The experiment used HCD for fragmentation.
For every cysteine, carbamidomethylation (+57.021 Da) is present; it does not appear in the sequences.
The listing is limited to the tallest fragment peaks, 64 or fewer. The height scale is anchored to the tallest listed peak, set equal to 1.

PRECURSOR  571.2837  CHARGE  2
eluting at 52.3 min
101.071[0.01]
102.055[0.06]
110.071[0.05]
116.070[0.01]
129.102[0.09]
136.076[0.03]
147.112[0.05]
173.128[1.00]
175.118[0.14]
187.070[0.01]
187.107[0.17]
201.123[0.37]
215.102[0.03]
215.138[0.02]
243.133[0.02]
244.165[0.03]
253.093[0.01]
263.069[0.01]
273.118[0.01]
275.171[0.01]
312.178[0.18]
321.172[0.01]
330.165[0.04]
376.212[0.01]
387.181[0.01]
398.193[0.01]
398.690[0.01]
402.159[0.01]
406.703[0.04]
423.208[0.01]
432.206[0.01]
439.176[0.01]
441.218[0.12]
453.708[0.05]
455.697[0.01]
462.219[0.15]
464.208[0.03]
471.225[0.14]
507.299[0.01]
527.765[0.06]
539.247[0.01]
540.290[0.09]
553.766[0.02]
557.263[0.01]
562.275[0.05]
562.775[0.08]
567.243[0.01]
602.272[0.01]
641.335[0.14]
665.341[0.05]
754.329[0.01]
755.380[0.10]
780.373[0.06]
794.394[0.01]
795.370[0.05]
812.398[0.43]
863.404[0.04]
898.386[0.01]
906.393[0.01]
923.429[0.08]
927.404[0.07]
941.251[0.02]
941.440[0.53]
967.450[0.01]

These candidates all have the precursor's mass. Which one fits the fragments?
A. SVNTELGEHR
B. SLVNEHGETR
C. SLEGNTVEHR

Choice C, SLEGNTVEHR.

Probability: 99%
Ion assignments: 102.06 = imm(E); 110.07 = imm(H); 173.13 = a2; 175.12 = y1; 187.07 = int EG; 201.12 = b2; 215.14 = int LE-CO; 243.13 = int LE; 273.12 = int GNT; 312.18 = y2; 321.17 = y5²⁺; 330.17 = b3; 387.18 = b4; 398.19 = y7-NH3²⁺; 402.16 = int EGNT; 406.70 = y7²⁺; 423.21 = y3-H2O; 441.22 = y3; 462.22 = y8-H2O²⁺; 471.23 = y8²⁺; 527.77 = y9²⁺; 540.29 = y4; 562.28 = prec-H2O²⁺; 562.78 = prec-NH3²⁺; 602.27 = b6; 641.34 = y5; 755.38 = y6; 794.39 = y7-H2O; 795.37 = y7-NH3; 812.40 = y7; 923.43 = y8-H2O; 941.44 = y8; 967.45 = b9